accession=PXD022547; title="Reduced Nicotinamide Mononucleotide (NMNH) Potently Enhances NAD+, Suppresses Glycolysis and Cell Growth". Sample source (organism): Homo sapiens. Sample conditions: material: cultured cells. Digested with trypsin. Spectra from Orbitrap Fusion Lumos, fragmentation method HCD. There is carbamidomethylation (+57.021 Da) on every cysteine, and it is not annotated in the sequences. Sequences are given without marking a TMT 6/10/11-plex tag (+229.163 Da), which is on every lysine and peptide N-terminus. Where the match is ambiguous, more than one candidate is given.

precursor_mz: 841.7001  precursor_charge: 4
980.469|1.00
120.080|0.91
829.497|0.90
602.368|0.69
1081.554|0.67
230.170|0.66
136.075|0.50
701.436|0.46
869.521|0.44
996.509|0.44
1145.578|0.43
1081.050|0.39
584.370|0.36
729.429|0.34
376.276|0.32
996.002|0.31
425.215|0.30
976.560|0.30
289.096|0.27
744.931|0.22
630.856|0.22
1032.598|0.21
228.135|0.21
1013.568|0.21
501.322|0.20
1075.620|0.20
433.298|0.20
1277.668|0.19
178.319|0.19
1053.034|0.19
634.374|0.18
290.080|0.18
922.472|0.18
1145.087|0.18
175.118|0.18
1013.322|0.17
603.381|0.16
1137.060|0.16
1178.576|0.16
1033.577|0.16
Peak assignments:
175.118: y_1
425.215: y_3
980.469: y_8
922.472: y_13++
996.002: y_14++
1081.050: y_16++
1145.087: y_17++
501.322: b_3
602.368: b_4
701.436: b_5
829.497: b_6
976.560: b_7
1075.620: b_8
584.370: b_4-H2O
228.135: internal VQ
120.080: imm F
136.075: imm Y
230.170: intact tag
996.509: y_14++ isotope
1081.554: y_16++ isotope
First choice: SALTVQFVQGIFVEKYDPTIEDSYR
How sure: very high
PTMs: only the fixed ones | Chemical formula: C149[13C]8H241N33[15N]2O46 | Backbone bonds with an ion: 12 of 24